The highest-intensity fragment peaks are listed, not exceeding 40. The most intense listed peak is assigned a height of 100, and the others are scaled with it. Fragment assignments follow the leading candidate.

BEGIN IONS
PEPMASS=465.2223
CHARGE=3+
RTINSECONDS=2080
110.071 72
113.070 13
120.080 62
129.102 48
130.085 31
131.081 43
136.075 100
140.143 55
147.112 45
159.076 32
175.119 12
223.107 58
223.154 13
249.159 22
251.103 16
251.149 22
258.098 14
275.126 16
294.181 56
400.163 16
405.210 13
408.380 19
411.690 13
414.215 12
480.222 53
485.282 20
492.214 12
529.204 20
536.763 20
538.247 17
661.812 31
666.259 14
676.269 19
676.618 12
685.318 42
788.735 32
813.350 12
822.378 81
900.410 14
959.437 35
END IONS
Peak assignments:
147.112	y1
294.181	y2
538.247	y4
685.318	y5
822.378	y6
411.690	y6^2
959.437	y7
480.222	y7^2
536.763	y8^2
661.812	y10^2
159.076	b2
129.102	y1-H2O
130.085	y1-NH3
405.210	y3-H2O
131.081	a2
223.107	internal SY-CO
223.154	internal LH-CO
251.103	internal SY
251.149	internal LH
275.126	internal HH
400.163	internal HFD
414.215	internal YLH
529.204	internal HFDE
110.071	immonium H
120.080	immonium F
136.075	immonium Y
Plausible peptides:
1. ASYLHHFDEFK	99%
Chemical formula: C66H88N16O18; Theoretical neutral mass: 1392.6463 Da; Error: -0.8 ppm; Matched intensity: 78%; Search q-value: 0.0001; Neutral mass: 1392.645 Da

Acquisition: The biological source of the sample is Arabidopsis thaliana. Protease used: trypsin. The instrument in this experiment was Orbitrap Eclipse; ions were fragmented by HCD.